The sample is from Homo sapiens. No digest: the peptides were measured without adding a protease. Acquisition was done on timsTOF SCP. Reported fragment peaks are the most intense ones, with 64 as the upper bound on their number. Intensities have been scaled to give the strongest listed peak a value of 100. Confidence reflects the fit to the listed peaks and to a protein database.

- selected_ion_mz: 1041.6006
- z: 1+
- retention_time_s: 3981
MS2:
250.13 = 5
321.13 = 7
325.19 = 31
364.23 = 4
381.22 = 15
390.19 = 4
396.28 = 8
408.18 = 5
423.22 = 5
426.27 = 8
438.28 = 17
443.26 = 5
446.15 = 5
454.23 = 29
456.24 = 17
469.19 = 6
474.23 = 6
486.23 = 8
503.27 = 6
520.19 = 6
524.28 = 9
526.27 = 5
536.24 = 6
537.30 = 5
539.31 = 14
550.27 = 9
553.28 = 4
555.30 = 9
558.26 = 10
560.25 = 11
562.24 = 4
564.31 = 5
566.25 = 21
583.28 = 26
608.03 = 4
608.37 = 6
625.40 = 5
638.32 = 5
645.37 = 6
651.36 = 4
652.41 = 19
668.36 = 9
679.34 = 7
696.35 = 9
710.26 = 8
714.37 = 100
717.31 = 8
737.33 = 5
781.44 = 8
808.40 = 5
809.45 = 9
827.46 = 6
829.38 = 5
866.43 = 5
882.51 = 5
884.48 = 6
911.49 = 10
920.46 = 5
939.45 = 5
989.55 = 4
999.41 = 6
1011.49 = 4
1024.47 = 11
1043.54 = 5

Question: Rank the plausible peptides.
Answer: TLLPNLEEI (prob. 0.98)

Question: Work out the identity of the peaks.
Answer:
325.19 → int LPN
390.19 → y3
438.28 → int LLPN
454.23 → int PNLE
486.23 → int NLEE
503.27 → y4
539.31 → b5
583.28 → int PNLEE
652.41 → b6
696.35 → y6-H2O
714.37 → y6
781.44 → b7
809.45 → y7-H2O
827.46 → y7

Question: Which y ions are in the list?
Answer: y3, y4, y6 and y7.

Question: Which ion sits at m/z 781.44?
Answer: Peak at m/z 781.44, assigned b7: the first 7 residues (TLLPNLE), charge 1+.

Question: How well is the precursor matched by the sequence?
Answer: Expected m/z 1041.5827; deviation +17.2 ppm.

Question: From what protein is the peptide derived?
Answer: Rho GTPase-activating protein 5 (ARHGAP5, Q13017), residues 348 to 356.